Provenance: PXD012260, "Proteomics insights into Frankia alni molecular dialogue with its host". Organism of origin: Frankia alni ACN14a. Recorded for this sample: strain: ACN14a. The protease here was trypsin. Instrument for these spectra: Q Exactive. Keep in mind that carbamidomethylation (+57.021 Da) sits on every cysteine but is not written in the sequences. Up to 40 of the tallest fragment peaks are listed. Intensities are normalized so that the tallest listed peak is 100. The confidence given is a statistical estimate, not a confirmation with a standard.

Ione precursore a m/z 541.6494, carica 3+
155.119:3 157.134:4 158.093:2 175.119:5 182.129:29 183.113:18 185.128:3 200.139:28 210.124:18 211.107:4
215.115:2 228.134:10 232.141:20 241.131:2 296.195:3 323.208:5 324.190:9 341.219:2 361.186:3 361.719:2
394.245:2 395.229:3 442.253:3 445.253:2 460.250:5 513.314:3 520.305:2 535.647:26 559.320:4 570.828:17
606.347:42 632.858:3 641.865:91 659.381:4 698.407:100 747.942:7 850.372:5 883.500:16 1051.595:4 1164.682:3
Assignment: QVIAATRPGGIVVEGR
ID confidence: very high, 99%
Formula: C70H123N23O21 | Precursor error: -0.0 ppm | Intensity explained: 85% | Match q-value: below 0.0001 | Organism: Frankia alni | Order not shown by the fragments: P8-I11
Ion assignments:
155.119:3 [unknown] 157.134:4 [IA-CO internal] 158.093:2 [y1-NH3] 175.119:5 [y1] 182.129:29 [unknown] 183.113:18 [unknown] 185.128:3 [IA internal] 200.139:28 [a2] 210.124:18 [b2-H2O] 211.107:4 [b2-NH3]
215.115:2 [y2-NH3] 228.134:10 [b2] 232.141:20 [y2] 241.131:2 [unknown] 296.195:3 [unknown] 323.208:5 [b3-H2O] 324.190:9 [b3-NH3] 341.219:2 [b3] 361.186:3 [y3] 361.719:2 [b7-H2O++]
394.245:2 [b4-H2O] 395.229:3 [b4-NH3] 442.253:3 [y9++] 445.253:2 [unknown] 460.250:5 [y4] 513.314:3 [unknown] 520.305:2 [y10++] 535.647:26 [p-H2O+++] 559.320:4 [y5] 570.828:17 [y11++]
606.347:42 [y12++] 632.858:3 [y13-H2O++] 641.865:91 [y13++] 659.381:4 [unknown] 698.407:100 [y14++] 747.942:7 [y15++] 850.372:5 [unknown] 883.500:16 [y9] 1051.595:4 [unknown] 1164.682:3 [unknown]